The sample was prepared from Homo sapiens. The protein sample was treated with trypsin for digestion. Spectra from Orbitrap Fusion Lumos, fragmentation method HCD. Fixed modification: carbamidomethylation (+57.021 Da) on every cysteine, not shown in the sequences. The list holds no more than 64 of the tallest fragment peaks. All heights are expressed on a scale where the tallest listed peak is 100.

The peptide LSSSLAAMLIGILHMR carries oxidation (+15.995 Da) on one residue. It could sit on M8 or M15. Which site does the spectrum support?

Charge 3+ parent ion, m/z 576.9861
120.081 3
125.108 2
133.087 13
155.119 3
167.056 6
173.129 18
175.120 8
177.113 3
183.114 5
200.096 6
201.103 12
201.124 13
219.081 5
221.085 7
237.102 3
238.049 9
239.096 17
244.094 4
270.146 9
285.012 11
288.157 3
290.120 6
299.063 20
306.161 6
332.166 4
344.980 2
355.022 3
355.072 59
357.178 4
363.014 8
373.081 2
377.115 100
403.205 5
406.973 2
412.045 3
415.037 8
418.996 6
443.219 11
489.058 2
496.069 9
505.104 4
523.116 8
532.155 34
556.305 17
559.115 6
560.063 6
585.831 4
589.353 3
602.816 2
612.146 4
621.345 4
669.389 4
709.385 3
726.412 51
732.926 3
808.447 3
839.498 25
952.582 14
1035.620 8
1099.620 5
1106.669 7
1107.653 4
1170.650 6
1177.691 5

The modification lies on M8, hence LSSSLAAM[Oxidation]LIGILHMR. y4 at 556.305, y6 at 726.412 and y7 at 839.498 will fit M8 but will not fit M15.

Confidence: secure, 99%
Peak annotations:
173.129 → a2
175.120 → y1
183.114 → b2-H2O
201.124 → b2
270.146 → b3-H2O
288.157 → b3
290.120 → int. AAM[Oxidation]
306.161 → y2
332.166 → int. AM[Oxidation]L
357.178 → b4-H2O
403.205 → int. LAAM[Oxidation]
443.219 → y3
556.305 → y4
585.831 → y10²⁺
589.353 → y11-CH4SO²⁺
621.345 → y11²⁺
669.389 → y5
709.385 → y6-NH3
726.412 → y6
808.447 → y15²⁺
839.498 → y7
952.582 → y8
1035.620 → y9-CH4SO
1099.620 → y9
1170.650 → y10
1177.691 → y11-CH4SO